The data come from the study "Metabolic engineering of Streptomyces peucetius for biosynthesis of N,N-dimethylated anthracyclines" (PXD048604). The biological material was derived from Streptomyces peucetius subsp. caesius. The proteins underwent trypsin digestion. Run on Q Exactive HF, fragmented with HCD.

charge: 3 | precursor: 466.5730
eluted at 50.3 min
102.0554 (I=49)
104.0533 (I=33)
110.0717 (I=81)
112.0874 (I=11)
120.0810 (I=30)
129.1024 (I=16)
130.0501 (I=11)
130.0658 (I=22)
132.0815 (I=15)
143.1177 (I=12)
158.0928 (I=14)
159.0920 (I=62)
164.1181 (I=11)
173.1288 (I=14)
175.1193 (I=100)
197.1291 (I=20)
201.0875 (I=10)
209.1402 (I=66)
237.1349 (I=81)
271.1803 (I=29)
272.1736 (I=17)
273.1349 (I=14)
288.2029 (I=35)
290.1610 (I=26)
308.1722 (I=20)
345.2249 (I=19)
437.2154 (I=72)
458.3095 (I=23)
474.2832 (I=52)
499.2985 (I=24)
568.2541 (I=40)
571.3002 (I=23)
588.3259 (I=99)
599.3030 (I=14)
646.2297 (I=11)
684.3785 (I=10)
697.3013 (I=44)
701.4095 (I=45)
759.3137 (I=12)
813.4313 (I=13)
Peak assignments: y1 = 175.12, y4 = 588.33, b2 = 237.13, imm. H = 110.07, b4 = 437.22, a2 = 209.14, imm. W = 159.09, y3 = 474.28, imm. E = 102.06, y5 = 701.41, b6 = 697.30, b5 = 568.25, y2 = 288.20, imm. M = 104.05, y2-17 = 271.18, b3-18 = 290.16, y4-17 = 571.30, b3 = 308.17, y1-17 = 158.09, y6-17 = 813.43, imm. R-17 = 112.09, internal AE = 201.09, y5-17 = 684.38
Candidates:
1. HVAEMELNWLR | 0.99
Molecular formula: C62H96N18O17S | Share of listed intensity explained: 78% | Bonds covered: 9 of 10 | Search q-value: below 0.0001 | Observed mass: 1396.697 Da | Order not fixed by the main ion series: H1-V2